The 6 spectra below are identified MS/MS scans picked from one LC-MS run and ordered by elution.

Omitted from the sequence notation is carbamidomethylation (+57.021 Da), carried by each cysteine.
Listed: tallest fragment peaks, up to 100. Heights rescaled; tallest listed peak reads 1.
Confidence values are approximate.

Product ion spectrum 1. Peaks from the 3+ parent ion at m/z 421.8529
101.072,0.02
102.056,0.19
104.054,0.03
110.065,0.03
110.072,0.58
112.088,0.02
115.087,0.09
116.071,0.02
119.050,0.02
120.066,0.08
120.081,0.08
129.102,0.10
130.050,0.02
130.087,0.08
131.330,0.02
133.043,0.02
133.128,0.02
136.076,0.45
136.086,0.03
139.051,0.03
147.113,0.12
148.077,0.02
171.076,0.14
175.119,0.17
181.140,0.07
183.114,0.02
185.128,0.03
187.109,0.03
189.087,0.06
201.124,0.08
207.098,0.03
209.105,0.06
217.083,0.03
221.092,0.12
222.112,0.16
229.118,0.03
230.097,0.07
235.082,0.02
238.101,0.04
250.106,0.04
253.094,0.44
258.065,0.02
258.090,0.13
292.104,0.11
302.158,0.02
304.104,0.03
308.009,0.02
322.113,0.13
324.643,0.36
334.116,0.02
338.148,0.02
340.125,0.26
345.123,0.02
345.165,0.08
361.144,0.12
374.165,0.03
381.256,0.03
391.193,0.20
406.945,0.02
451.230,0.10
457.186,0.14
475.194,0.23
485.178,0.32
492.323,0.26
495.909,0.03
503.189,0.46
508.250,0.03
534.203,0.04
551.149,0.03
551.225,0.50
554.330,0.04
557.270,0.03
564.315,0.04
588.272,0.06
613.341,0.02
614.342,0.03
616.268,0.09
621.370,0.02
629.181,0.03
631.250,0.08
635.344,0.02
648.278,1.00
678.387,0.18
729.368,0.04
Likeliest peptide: HDSYIPCSER
Conf.: 0.99
Lower-ranked matches: none found
Fragment ions: 175.119: y1, 391.193: y3, 551.225: y4, 648.278: y5, 324.643: y5(2+), 253.094: b2, 340.125: b3, 503.189: b4, 616.268: b5, 374.165: y3-NH3, 534.203: y4-NH3, 631.250: y5-NH3, 235.082: b2-H2O, 322.113: b3-H2O, 485.178: b4-H2O, 475.194: a4, 189.087: SE-CO internal, 217.083: SE internal, 230.097: PC-CO internal, 258.090: PC internal, 345.123: PCS internal, 102.056: imm E, 110.072: imm H, 112.088: imm R-NH3, 133.043: imm C(cam), 136.076: imm Y

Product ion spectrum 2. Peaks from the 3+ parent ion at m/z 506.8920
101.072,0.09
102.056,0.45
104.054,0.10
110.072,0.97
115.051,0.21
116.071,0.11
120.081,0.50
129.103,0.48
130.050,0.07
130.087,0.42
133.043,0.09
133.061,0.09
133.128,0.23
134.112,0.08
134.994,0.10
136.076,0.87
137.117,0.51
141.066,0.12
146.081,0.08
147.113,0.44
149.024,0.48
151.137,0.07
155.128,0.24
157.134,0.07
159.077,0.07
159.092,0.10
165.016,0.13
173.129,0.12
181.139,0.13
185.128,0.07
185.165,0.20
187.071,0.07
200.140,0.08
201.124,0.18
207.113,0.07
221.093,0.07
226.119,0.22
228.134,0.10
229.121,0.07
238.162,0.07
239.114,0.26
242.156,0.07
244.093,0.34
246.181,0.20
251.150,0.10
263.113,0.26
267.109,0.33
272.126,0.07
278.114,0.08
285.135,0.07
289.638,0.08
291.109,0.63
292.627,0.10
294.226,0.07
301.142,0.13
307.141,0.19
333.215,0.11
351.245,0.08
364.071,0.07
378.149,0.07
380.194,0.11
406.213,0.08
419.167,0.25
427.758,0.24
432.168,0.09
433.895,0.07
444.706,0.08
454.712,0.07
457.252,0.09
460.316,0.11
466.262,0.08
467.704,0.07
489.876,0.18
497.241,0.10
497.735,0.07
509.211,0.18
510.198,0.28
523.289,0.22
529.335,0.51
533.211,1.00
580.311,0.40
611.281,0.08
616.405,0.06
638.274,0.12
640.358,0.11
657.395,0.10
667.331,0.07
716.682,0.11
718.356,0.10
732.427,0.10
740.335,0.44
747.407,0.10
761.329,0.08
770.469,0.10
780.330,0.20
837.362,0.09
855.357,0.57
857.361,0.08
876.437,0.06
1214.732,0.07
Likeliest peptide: (+42.01)-HEQNIDCGGGYVK
Conf.: 0.99
Lower-ranked matches: none found
Fragment ions: 147.113: y1, 246.181: y2, 466.262: y4, 523.289: y5, 580.311: y6, 740.335: y7, 855.357: y8, 129.103: y1-H2O, 130.087: y1-NH3, 837.362: y8-H2O, 291.109: b2-H2O, 419.167: b3-H2O, 533.211: b4-H2O, 267.109: b4-H2O(2+), 761.329: b6-H2O, 278.114: GGY internal, 101.072: imm Q, 102.056: imm E, 110.072: imm H, 133.043: imm C(cam), 136.076: imm Y

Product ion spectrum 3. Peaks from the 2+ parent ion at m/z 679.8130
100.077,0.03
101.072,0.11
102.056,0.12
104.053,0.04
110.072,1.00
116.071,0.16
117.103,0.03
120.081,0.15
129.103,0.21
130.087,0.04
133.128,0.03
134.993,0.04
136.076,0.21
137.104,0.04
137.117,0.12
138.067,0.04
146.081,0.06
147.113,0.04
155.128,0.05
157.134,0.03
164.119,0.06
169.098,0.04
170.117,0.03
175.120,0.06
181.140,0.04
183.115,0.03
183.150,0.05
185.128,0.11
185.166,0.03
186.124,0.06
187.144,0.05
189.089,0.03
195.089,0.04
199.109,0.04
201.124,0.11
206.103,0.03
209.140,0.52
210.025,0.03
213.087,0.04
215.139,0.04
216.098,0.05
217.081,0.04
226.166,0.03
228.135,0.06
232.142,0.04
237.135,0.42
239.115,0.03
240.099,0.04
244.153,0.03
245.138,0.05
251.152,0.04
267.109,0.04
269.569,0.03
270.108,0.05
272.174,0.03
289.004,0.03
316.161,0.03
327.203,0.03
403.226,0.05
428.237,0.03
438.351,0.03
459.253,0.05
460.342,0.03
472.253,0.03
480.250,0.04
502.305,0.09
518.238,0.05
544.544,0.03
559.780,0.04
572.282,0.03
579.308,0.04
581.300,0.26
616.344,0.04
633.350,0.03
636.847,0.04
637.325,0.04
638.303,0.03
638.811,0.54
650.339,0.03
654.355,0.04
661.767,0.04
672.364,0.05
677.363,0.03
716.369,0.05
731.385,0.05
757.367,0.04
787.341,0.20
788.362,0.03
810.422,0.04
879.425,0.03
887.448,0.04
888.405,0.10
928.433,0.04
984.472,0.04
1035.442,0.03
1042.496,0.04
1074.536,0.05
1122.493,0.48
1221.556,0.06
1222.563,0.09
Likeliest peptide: HVSFTPGDDMPR
Conf.: 0.99
Lower-ranked matches: none found
Fragment ions: 175.120: y1, 272.174: y2, 518.238: y4, 787.341: y7, 888.405: y8, 1035.442: y9, 1122.493: y10, 1221.556: y11, 237.135: b2, 572.282: b5, 209.140: a2, 270.108: PGD internal, 104.053: imm M, 110.072: imm H, 120.081: imm F

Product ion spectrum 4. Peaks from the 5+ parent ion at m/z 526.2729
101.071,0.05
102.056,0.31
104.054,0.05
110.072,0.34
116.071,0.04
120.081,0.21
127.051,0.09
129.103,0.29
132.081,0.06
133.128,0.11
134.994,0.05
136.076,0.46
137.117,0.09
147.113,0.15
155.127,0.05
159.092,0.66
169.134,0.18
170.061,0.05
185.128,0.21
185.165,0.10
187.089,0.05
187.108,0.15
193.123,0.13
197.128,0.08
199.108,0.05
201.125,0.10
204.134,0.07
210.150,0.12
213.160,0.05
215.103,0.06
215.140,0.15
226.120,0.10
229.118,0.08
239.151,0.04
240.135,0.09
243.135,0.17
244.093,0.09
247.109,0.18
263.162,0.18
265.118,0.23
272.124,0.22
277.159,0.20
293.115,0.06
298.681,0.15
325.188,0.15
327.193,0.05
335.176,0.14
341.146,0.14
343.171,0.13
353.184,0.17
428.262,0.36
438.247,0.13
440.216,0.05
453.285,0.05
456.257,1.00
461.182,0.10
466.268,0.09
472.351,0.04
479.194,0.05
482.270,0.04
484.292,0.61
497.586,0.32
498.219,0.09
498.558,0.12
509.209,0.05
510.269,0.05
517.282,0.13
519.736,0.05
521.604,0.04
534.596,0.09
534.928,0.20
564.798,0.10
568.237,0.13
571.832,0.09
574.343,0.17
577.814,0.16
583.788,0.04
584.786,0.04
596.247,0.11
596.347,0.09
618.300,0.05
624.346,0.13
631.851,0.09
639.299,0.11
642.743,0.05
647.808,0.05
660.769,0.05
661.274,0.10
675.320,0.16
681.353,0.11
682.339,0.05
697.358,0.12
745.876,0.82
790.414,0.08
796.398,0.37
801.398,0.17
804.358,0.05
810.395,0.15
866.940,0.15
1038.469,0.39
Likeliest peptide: ERGLPAGDVLEPVQKPHEGPGEMGK
Conf.: 0.99
Lower-ranked matches: none found
Fragment ions: 147.113: y1, 204.134: y2, 335.176: y3, 618.300: y6, 675.320: y7, 804.358: y8, 1038.469: y10, 519.736: y10(2+), 583.788: y11(2+), 647.808: y12(2+), 697.358: y13(2+), 745.876: y14(2+), 497.586: y14(3+), 810.395: y15(2+), 866.940: y16(2+), 343.171: b3, 456.257: b4, 277.159: b5(2+), 624.346: b6, 796.398: b8, 129.103: y1-H2O, 187.108: y2-NH3, 639.299: y12-NH3(2+), 801.398: y15-H2O(2+), 438.247: b4-H2O, 102.056: a1, 428.262: a4, 226.120: PAG internal, 244.093: AGD internal, 272.124: GDV internal, 325.188: PVQ internal, 341.146: PAGD internal, 440.216: PAGDV internal, 453.285: PVQK internal, 101.071: imm Q, 104.054: imm M, 110.072: imm H

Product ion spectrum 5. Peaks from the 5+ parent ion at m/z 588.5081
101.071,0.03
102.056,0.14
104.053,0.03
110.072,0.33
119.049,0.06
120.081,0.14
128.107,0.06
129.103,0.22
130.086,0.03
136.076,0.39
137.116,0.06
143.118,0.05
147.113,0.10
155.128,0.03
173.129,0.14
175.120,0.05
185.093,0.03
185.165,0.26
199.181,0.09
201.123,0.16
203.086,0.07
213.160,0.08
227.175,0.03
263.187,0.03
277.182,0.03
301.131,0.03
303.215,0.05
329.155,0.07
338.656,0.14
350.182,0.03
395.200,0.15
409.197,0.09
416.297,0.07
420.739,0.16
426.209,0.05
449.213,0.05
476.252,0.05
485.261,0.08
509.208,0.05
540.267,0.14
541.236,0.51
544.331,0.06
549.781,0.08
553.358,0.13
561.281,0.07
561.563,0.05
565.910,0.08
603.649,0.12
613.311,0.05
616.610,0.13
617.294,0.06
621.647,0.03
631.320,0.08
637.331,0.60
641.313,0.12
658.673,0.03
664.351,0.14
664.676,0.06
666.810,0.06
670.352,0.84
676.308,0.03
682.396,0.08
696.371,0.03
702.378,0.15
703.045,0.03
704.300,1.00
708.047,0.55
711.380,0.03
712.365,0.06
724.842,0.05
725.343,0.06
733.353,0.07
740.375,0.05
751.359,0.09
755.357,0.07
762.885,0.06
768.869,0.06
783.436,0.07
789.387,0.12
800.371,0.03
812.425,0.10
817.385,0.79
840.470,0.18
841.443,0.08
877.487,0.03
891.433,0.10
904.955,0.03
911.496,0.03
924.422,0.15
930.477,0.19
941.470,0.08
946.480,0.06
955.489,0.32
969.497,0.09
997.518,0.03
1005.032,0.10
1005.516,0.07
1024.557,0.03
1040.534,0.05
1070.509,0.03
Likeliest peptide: N(+0.98)GRPDYIIVTQRPLTDEEGTEHLRK
Conf.: 0.99
Lower-ranked matches: none found
Fragment ions: 147.113: y1, 303.215: y2, 416.297: y3, 553.358: y4, 277.182: y4(2+), 682.396: y5, 783.436: y6, 840.470: y7, 420.739: y7(2+), 485.261: y8(2+), 549.781: y9(2+), 762.885: y13(2+), 904.955: y15(2+), 603.649: y15(3+), 955.489: y16(2+), 637.331: y16(3+), 1005.032: y17(2+), 670.352: y17(3+), 708.047: y18(3+), 329.155: b3, 426.209: b4, 541.236: b5, 704.300: b6, 817.385: b7, 409.197: b7(2+), 930.477: b8, 129.103: y1-H2O, 130.086: y1-NH3, 476.252: y8-H2O(2+), 946.480: y16-H2O(2+), 676.308: a6, 789.387: a7, 173.129: VT-CO internal, 185.165: IV-CO internal, 199.181: II-CO internal, 201.123: VT internal, 213.160: IV internal, 227.175: II internal, 101.071: imm Q, 102.056: imm E, 110.072: imm H, 136.076: imm Y

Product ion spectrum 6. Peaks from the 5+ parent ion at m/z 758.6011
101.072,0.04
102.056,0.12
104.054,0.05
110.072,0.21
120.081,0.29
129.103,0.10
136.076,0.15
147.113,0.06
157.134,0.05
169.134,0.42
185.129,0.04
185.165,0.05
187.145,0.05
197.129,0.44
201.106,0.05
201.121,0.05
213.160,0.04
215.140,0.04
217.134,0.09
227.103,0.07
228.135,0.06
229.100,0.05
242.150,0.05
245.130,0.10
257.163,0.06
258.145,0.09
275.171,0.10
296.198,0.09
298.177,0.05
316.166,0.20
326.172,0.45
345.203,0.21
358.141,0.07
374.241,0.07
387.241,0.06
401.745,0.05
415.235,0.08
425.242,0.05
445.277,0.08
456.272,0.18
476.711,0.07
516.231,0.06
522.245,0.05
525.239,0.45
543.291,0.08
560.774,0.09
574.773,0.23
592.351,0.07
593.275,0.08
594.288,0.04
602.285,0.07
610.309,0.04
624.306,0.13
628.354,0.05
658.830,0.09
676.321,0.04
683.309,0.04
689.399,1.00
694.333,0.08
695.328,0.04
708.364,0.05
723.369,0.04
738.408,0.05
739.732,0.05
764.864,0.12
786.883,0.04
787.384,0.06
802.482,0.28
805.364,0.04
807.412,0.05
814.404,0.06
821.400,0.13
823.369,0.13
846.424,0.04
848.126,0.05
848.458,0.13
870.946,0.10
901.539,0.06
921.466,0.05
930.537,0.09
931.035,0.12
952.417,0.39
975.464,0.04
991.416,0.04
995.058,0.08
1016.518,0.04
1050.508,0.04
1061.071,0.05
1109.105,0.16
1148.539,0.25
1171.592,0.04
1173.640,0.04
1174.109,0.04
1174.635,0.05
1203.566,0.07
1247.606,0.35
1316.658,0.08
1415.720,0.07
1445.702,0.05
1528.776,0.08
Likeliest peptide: PTHWATEEPVVPVEPMESMLRPFNLVIPFAVQK
Conf.: 0.99
Lower-ranked matches: none found
Fragment ions: 147.113: y1, 275.171: y2, 374.241: y3, 445.277: y4, 592.351: y5, 689.399: y6, 345.203: y6(2+), 802.482: y7, 401.745: y7(2+), 930.537: y16(2+), 995.058: y17(2+), 1109.105: y19(2+), 739.732: y19(3+), 848.126: y22(3+), 522.245: b4, 694.333: b6, 823.369: b7, 952.417: b8, 476.711: b8(2+), 525.239: b9(2+), 1148.539: b10, 574.773: b10(2+), 1247.606: b11, 624.306: b11(2+), 786.883: b14(2+), 129.103: y1-H2O, 257.163: y2-H2O, 258.145: y2-NH3, 676.321: b6-H2O, 805.364: b7-H2O, 516.231: b9-H2O(2+), 169.134: PV-CO internal, 185.165: LV-CO internal, 197.129: PV internal, 201.106: PM-CO internal, 213.160: LV internal, 227.103: EP internal, 228.135: NL internal, 229.100: PM internal, 245.130: ML internal, 296.198: PVV internal, 316.166: PFA internal, 326.172: EPV internal, 358.141: EPM internal, 415.235: PFAV internal, 425.242: EPVV internal, 543.291: PFAVQ internal, 683.309: PVEPME internal, 101.072: imm Q, 102.056: imm E, 104.054: imm M, 110.072: imm H, 120.081: imm F, 787.384: b14(2+) iso1, 848.458: y22(3+) iso1, 931.035: y16(2+) iso1

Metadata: Sample species: Homo sapiens. Experimental condition: material: cultured cells; method: SILAC triplex (light, medium, heavy), Q Exactive HCD DDA; mixed cell types: embryonic stem cells, embryonic stem cell-derived MSC, bone marrow-derived MSC; extract: cytosolic protein fraction; fraction: 3. The protein sample was treated with trypsin for digestion. Which fragmentation method? HCD.